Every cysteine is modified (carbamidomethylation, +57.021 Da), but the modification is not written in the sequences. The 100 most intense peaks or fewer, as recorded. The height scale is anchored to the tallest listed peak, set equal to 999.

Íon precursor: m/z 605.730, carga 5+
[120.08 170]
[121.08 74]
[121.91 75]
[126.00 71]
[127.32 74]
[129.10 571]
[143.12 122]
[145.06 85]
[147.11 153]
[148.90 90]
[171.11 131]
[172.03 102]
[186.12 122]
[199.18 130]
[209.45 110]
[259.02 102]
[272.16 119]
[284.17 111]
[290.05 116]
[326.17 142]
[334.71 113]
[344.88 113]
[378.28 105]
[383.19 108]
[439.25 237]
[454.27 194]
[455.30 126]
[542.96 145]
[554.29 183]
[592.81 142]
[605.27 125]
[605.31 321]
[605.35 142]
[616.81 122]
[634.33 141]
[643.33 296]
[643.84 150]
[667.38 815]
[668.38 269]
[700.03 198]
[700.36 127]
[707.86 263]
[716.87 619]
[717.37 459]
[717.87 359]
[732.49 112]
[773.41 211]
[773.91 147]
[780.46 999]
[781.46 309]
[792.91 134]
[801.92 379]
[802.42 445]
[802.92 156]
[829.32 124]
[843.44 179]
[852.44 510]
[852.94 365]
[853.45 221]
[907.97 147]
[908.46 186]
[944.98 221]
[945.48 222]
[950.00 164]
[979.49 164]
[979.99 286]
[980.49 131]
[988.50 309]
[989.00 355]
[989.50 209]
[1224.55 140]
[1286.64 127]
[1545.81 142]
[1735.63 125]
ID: NVKPDILIGVSGQTGLFTEEIIREMHK
Chance of being right: 0.99
Other possibilities: none close
Formula: C134H222N36O41S; Share of listed intensity explained: 78%; Species: Escherichia coli
Ion assignments: F immonium at 120.08; y1-H2O at 129.10; IG-CO internal at 143.12; SG internal at 145.06; y1 at 147.11; IG internal at 171.11; a2 at 186.12; TGL internal at 272.16; y2 at 284.17; PDI internal at 326.17; PDIL internal at 439.25; KPDI internal at 454.27; b5 at 554.29; y9(2+) at 592.81; y10-H2O(2+) at 634.33; y10(2+) at 643.33; y10(2+) iso1 at 643.84; b6 at 667.38; b6 iso1 at 668.38; y11-H2O(2+) at 707.86; y11(2+) at 716.87; y11(2+) iso1 at 717.37; y11(2+) iso2 at 717.87; y12(2+) at 773.41; y12(2+) iso1 at 773.91; b7 at 780.46; b7 iso1 at 781.46; y13-H2O(2+) at 792.91; y13(2+) at 801.92; y13(2+) iso1 at 802.42; y13(2+) iso2 at 802.92; y14-H2O(2+) at 843.44; y14(2+) at 852.44; y14(2+) iso1 at 852.94; y14(2+) iso2 at 853.45; y15-NH3(2+) at 907.97; y15-NH3(2+) iso1 at 908.46; y16(2+) at 944.98; y16(2+) iso1 at 945.48; y17-H2O(2+) at 979.49; y17-NH3(2+) at 979.99; y17-NH3(2+) iso1 at 980.49; y17(2+) at 988.50; y17(2+) iso1 at 989.00; y17(2+) iso2 at 989.50; y12 at 1545.81

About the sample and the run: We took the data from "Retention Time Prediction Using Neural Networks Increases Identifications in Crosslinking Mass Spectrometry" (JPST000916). Organism of origin: Escherichia coli. Proteins were subjected to digestion with trypsin. Instrument for these spectra: Q Exactive.